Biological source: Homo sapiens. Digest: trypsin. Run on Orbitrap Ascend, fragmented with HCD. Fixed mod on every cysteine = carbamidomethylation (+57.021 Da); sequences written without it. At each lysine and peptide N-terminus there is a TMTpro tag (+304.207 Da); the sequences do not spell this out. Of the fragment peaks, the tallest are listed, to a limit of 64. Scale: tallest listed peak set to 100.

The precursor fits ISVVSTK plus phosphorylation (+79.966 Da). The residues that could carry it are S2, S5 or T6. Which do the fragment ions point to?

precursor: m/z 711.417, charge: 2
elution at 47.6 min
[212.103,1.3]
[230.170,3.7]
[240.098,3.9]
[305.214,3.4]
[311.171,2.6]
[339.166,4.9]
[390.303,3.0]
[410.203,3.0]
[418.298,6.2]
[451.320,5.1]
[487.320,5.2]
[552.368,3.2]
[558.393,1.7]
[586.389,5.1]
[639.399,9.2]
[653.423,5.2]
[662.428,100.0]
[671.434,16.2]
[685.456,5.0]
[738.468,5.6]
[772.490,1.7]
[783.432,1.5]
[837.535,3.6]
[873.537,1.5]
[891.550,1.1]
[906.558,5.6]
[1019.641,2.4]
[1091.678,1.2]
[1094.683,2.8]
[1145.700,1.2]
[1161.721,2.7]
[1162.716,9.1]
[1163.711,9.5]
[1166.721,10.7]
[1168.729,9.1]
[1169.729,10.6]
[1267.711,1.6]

The signal assigned to y3 at 639.399, y4 at 738.468 and y5 at 837.535 is compatible with S2 and not with S5. Agreement with y3 at 639.399, y4 at 738.468 and y5 at 837.535 is found for S2 but not for T6. The site is S2, and the peptide is written IS[Phospho]VVSTK.

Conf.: very high
Fragment annotation:
y1	451.320
y2	552.368
y3	639.399
y4	738.468
y5	837.535
b1	418.298
b4	783.432
y6-H3PO4	906.558
b2-H3PO4	487.320
b3-H3PO4	586.389
b4-H3PO4	685.456
b5-H3PO4	772.490
b6-H3PO4	873.537
a1	390.303
prec-H3PO4^2	662.428
cleaved tag	305.214